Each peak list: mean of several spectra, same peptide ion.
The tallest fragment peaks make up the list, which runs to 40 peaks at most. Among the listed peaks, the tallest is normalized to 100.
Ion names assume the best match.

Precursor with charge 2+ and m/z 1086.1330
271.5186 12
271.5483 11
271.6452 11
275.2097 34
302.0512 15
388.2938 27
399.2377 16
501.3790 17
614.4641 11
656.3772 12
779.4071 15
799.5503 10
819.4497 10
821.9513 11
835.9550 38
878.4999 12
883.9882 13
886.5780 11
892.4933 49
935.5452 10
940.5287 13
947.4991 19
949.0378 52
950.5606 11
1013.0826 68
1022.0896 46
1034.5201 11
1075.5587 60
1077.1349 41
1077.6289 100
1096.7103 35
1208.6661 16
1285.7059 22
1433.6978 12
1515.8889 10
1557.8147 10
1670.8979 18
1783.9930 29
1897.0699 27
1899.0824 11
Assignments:
y(2): 275.2097
y(3): 388.2938
y(4): 501.3790
y(5): 614.4641
b(13) 2+: 779.4071
b(14) 2+: 835.9550
b(15)-NH3 2+: 883.9882
b(15) 2+: 892.4933
b(16)-NH3 2+: 940.5287
b(16) 2+: 949.0378
b(17) 2+: 1013.0826
precursor-H2O 2+: 1077.1349
precursor-NH3 2+: 1077.6289
b(13): 1557.8147
b(14): 1670.8979
b(15): 1783.9930
b(16): 1897.0699
Rank 1: TNLPHDYYVNLVKILLKK
Reliability: highly likely, 90%
Modified residues: none
Molecular formula: C103H167N25O26
Bonds covered: 5 of 17
Residues whose order the peaks leave open: T1-K13

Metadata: Organism: Escherichia coli. Fragmentation was done with HCD.